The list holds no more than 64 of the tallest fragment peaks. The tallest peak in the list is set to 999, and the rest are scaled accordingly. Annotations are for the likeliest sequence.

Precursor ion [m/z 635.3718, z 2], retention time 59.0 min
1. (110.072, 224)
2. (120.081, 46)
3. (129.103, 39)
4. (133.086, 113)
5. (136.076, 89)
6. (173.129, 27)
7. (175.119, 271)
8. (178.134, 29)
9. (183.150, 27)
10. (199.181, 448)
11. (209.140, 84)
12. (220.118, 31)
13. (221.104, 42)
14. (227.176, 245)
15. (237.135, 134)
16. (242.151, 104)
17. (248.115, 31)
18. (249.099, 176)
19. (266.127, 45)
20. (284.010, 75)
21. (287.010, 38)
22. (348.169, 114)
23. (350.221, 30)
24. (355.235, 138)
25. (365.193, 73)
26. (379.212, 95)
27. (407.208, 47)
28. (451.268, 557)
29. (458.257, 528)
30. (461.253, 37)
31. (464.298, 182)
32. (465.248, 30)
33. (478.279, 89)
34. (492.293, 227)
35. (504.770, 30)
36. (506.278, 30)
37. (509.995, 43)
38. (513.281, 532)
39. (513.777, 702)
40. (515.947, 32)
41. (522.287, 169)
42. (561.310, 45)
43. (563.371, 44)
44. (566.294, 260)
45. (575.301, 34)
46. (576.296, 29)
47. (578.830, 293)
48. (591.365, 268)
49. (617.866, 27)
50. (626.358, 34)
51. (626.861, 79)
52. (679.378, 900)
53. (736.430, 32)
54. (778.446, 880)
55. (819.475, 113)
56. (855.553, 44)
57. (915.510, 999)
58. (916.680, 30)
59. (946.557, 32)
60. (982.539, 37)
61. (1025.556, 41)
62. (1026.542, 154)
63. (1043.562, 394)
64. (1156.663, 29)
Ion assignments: {"175.119": "y1", "451.268": "y3", "566.294": "y4", "679.378": "y5", "778.446": "y6", "915.510": "y7", "458.257": "y7++", "1043.562": "y8", "522.287": "y8++", "578.830": "y9++", "227.176": "b2", "355.235": "b3", "492.293": "b4", "591.365": "b5", "819.475": "b7", "982.539": "b8", "1025.556": "y8-H2O", "1026.542": "y8-NH3", "513.281": "y8-H2O++", "513.777": "y8-NH3++", "199.181": "a2", "464.298": "a4", "563.371": "a5", "626.861": "precursor-NH3++", "209.140": "internal HV-CO", "237.135": "internal HV", "242.151": "internal LQ", "266.127": "internal QH", "350.221": "internal HVI", "365.193": "internal QHV", "379.212": "internal LQH", "465.248": "internal HVID", "478.279": "internal LQHV", "110.072": "imm. H", "136.076": "imm. Y"}
Match: ILQHVIDYIR
Chance of being right: 99%
Theoretical neutral mass: 1268.7241 Da; Precursor error: +3.9 ppm; Explained intensity: 88%; Cleavages seen: 9 of 9; Organism: Homo sapiens; Observed mass: 1268.729 Da; Order not shown by the fragments: none

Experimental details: This one is from Homo sapiens. Spectra were acquired by HCD fragmentation.